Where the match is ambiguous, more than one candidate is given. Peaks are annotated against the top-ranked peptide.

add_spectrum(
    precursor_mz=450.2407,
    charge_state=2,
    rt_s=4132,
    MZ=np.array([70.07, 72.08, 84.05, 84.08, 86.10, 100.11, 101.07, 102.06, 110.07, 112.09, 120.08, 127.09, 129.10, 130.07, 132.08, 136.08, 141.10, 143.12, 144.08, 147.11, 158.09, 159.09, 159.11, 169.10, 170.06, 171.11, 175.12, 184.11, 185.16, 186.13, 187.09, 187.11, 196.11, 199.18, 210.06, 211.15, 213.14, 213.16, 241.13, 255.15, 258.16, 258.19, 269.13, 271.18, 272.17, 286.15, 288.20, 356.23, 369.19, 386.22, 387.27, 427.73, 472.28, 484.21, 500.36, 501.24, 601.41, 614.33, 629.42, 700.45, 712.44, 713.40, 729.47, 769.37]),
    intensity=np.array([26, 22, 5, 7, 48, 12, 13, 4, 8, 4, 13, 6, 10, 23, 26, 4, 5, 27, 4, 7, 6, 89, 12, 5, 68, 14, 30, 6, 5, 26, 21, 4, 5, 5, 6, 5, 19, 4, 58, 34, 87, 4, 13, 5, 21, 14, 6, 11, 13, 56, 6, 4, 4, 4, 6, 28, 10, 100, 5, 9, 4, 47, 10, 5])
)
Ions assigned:
m/z 175.12: y_1 +R
m/z 272.17: y_2 +P
m/z 386.22: y_3 +N
m/z 501.24: y_4 +D
m/z 614.33: y_5 +I
m/z 713.40: y_6 +V
m/z 286.15: b_2 +WV
m/z 158.09: y_1-NH3
m/z 255.15: y_2-NH3
m/z 369.19: y_3-NH3
m/z 484.21: y_4-NH3
m/z 258.16: a_2
m/z 185.16: int VI-CO
m/z 213.16: int VI
m/z 70.07: Imm-P
m/z 72.08: Imm-V
m/z 86.10: Imm-L/I
m/z 112.09: Imm-R-NH3
m/z 159.09: Imm-W
Top hit: WVIDNPR
Conf.: high
PTMs: none; Error: +0.8 ppm; Share of listed intensity explained: 55%; Backbone bonds with an ion: 6 of 6; Precursor neutral mass: 898.467 Da; Order not fixed by the main ion series: none

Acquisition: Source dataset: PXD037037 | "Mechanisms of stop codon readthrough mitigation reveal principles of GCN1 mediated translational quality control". The study covers Caenorhabditis elegans and Homo sapiens. Proteolysis was carried out with trypsin. Mass spectrometer Q Exactive HF, fragmentation HCD.